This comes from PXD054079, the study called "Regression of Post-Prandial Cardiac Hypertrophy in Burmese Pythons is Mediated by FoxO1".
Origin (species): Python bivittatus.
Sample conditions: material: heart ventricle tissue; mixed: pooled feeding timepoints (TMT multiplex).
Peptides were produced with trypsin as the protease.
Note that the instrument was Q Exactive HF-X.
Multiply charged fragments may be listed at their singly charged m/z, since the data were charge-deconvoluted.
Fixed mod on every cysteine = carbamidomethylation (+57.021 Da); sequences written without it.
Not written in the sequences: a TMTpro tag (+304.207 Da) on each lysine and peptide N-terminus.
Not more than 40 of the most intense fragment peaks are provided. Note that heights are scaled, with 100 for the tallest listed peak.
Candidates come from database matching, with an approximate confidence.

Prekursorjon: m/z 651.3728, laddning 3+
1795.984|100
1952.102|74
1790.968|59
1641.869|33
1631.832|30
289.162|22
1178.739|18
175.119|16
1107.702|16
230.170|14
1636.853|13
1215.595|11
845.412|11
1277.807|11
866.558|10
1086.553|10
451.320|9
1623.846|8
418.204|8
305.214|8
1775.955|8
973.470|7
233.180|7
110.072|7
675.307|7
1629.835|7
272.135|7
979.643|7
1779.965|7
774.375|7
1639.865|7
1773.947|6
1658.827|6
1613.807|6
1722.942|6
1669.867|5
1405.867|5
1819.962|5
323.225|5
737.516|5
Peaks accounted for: {"175.119": "y1", "272.135": "y2-NH3", "289.162": "y2", "305.214": "whole tag", "418.204": "y3", "675.307": "y5", "737.516": "b1", "774.375": "y6", "845.412": "y7", "866.558": "b2", "973.470": "y8", "979.643": "b3", "1086.553": "y9", "1107.702": "b4", "1178.739": "b5", "1215.595": "y10", "1277.807": "b6", "1405.867": "b7", "1952.102": "p"}
Proposed peptide: KELQAVQEENR
Estimated probability: 99%
Modified residues: only the fixed ones | Formula: C71[13C]14H144N20[15N]4O27 | Error: -0.9 ppm | Explained intensity: 43% | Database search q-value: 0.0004 | Organism: Python bivittatus | Precursor neutral mass: 1951.097 Da | Order taken from the database: none